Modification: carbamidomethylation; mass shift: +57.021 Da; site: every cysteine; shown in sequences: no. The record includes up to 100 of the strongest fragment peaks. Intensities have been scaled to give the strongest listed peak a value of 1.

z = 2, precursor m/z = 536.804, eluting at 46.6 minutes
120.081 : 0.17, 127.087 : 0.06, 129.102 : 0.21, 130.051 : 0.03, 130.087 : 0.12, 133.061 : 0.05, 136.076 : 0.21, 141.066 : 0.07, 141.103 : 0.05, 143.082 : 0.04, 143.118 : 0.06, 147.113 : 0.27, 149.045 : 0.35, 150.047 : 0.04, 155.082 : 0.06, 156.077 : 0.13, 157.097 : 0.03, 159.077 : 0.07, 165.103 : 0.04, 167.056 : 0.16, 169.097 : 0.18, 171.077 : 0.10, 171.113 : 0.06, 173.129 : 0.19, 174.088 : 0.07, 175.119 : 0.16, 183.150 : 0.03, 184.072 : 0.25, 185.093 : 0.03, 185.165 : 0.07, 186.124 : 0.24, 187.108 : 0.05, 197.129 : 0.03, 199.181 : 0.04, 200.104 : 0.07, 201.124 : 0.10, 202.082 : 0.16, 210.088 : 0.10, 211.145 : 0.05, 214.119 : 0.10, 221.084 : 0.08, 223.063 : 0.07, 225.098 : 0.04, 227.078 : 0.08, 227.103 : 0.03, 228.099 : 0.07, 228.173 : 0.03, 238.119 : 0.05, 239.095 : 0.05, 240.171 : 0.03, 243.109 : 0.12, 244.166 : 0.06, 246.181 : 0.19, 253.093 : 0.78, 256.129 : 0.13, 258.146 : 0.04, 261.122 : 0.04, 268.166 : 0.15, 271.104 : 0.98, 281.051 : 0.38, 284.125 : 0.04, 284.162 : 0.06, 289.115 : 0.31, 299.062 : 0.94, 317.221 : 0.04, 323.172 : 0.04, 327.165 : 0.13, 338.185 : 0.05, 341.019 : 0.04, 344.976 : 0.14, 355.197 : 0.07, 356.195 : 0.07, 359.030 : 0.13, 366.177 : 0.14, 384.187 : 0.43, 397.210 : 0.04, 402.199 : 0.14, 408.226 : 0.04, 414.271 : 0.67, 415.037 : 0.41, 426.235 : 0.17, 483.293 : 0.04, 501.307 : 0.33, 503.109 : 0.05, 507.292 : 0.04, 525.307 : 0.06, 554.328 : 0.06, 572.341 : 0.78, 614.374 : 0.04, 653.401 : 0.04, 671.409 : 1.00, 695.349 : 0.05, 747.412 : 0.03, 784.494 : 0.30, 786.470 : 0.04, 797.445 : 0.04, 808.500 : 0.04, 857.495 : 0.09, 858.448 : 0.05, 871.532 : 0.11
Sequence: [+43.0058]-GTSLVASPAVK 0.90
PTMs: carbamylation on the N-terminus
Calculated mass: 1071.5924 Da
Share of listed intensity explained: 53%
Observed mass: 1071.593 Da
Peak identities:
y7: 671.41
b3-H2O: 271.10
y6: 572.34
y4: 414.27
b4-H2O: 384.19
y5: 501.31
b3: 289.12
y8: 784.49
y1: 147.11
b2-H2O: 184.07
y1-H2O: 129.10
int. SL-CO: 173.13
y2: 246.18
int. PA: 169.10
b2: 202.08
int. PAV: 268.17
b4: 402.20
int. ASPA: 327.17
int. ASP: 256.13
y1-NH3: 130.09
y9: 871.53
int. SL: 201.12
int. AS-H2O: 141.07
a2: 174.09
int. AS: 159.08
int. VASP: 355.20
int. VA-CO: 143.12
int. VA: 171.11
y6-H2O: 554.33
int. PA-CO: 141.10
int. ASP-H2O: 238.12
int. VAS: 258.15
y7-H2O: 653.40
y5-H2O: 483.29
y3: 317.22
a3: 261.12
int. SP-CO: 157.10
int. SP: 185.09
y2-H2O: 228.17

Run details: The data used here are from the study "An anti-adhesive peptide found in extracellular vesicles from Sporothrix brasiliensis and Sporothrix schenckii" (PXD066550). In terms of species, the sample is from Sporothrix sp. Proteins were proteolysed with trypsin. Spectra were acquired by HCD fragmentation; the instrument was Orbitrap Exploris 480.